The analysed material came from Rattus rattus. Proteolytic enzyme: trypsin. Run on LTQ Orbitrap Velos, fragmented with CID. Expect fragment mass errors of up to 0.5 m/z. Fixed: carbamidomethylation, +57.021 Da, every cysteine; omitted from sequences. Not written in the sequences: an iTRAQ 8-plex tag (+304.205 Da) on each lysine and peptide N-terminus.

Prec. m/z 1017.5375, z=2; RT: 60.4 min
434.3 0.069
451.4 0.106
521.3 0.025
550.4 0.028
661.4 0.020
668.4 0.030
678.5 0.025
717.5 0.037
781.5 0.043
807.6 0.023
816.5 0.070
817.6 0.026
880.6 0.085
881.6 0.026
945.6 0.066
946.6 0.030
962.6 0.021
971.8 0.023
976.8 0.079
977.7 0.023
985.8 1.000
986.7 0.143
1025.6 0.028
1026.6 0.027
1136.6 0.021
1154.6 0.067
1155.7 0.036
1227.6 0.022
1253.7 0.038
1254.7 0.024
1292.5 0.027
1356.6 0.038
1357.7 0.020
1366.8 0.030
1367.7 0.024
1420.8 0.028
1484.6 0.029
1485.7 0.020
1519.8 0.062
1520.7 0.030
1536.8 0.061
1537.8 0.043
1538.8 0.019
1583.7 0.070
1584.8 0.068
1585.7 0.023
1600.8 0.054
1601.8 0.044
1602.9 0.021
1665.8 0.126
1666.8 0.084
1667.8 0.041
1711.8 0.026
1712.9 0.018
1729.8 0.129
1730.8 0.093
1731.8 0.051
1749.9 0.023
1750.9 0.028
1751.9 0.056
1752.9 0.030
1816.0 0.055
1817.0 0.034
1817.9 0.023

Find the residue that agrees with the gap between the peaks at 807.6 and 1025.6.
Difference 218.0, in line with tryptophan (W) with dioxidation (residue mass 218.1).

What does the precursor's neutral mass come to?
2033.060 Da, which is the difference m/z − 1.00728 multiplied by 2.

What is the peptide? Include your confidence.
ESM[+15.9949]LVEW[+31.9898]EQVK
Confidence: 0.90

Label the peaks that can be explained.
451.4 y1
880.6 b5
1583.7 b10
1584.8 b10 13C
1154.6 y6
1600.8 y10
1601.8 y10 13C
781.5 b4
1356.6 b8
1253.7 y7
1155.7 y6 13C
1366.8 y8
668.4 b3
1484.6 b9
1025.6 y5
550.4 y2
881.6 b5 13C
678.5 y3
521.3 b2
1254.7 y7 13C
1367.7 y8 13C
807.6 y4
1227.6 b7
1136.6 y6-18
1485.7 b9 13C
1357.7 b8 13C
661.4 y3-17

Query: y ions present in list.
y1, y2, y3, y4, y5, y6, y7, y8 and y10.

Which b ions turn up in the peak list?
b2, b3, b4, b5, b7, b8, b9 and b10.